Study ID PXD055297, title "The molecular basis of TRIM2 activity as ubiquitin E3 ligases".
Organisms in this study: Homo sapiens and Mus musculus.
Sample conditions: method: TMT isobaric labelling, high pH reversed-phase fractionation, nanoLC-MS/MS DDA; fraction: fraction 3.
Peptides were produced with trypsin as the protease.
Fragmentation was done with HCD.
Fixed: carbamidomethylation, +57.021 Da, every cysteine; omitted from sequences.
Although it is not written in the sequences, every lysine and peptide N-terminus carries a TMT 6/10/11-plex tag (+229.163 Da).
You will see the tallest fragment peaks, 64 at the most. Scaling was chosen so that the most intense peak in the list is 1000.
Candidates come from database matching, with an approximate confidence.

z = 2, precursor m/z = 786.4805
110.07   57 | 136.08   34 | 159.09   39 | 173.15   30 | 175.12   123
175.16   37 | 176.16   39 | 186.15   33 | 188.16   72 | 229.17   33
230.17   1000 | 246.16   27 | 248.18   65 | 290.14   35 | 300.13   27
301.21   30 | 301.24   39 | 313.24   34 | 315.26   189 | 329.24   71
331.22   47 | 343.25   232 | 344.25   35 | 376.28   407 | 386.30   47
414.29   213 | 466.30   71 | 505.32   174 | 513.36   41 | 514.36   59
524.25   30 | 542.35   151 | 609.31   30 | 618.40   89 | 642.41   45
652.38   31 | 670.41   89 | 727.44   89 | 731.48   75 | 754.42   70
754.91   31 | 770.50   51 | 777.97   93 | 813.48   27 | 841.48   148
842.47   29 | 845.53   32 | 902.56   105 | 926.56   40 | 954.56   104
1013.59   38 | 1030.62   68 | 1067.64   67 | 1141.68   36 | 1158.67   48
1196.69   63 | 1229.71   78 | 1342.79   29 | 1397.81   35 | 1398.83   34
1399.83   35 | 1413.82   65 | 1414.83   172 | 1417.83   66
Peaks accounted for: 230.17 is intact tag, 315.26 is a(1), 343.25 is b(1), 376.28 is y(1), 386.30 is a(2), 414.29 is b(2), 505.32 is y(2), 514.36 is a(3), 542.35 is b(3), 618.40 is y(3), 642.41 is a(4), 670.41 is b(4), 727.44 is b(5), 731.48 is y(4), 777.97 is p-17^2+, 813.48 is a(6), 841.48 is b(6), 845.53 is y(5), 902.56 is y(6), 926.56 is a(7), 954.56 is b(7), 1013.59 is y(7)-17, 1030.62 is y(7), 1067.64 is b(8), 1158.67 is y(8), 1196.69 is b(9), 1229.71 is y(9)
Putative peptide: LAQQGNLLEK 0.99
Chemical formula: C64[13C]8H124N16[15N]2O20 | Calculated monoisotopic mass: 1570.9448 Da | Mass error: +1.0 ppm | Cleavages seen: 9 of 9 | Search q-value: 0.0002 | Observed mass: 1570.946 Da | Order not fixed by the main ion series: none